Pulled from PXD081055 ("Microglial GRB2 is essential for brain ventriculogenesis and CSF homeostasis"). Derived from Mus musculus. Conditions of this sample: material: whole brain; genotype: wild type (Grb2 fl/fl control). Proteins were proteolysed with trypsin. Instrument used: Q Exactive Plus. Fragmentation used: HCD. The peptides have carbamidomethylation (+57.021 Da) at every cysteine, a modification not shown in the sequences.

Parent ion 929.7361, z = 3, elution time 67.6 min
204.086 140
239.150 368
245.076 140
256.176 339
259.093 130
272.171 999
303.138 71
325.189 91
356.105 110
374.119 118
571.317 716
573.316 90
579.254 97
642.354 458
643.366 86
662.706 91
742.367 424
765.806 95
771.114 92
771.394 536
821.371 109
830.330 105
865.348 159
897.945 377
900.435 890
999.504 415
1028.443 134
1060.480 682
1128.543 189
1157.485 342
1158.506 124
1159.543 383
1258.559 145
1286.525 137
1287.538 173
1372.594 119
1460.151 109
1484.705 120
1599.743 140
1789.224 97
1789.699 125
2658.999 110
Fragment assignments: 272.171 -> y_2 +PR | 571.317 -> y_5 +GLE | 642.354 -> y_6 +A | 771.394 -> y_7 +E | 900.435 -> y_8 +E | 999.504 -> y_9 +V | 1128.543 -> y_10 +E | 256.176 -> b_2 +VR | 1028.443 -> b_8 | 1157.485 -> b_9 +E | 579.254 -> b_9^2 | 1286.525 -> b_10 +E | 765.806 -> b_12^2 +ED | 830.330 -> b_13^2 +E | 239.150 -> b_2-NH3 | 245.076 -> ED internal | 259.093 -> EE internal | 356.105 -> EED-H2O internal | 374.119 -> EED internal | 1287.538 -> b_10 isotope
ID: VRPECEEQEEEDEEVEEAGLEPR, 0.99
Modified residues: only the fixed ones
Calculated mass: 2786.1825 Da
Precursor error: +1.4 ppm
Bonds covered: 12 of 22
Protein match: NAC-alpha domain-containing protein 1 (Nacad, Q5SWP3)
Residues: 1446-1468
Observed mass: 2786.186 Da
Order not fixed by the main ion series: V1-R2, P3-Q8, E11-D12, G19-E21, P22-R23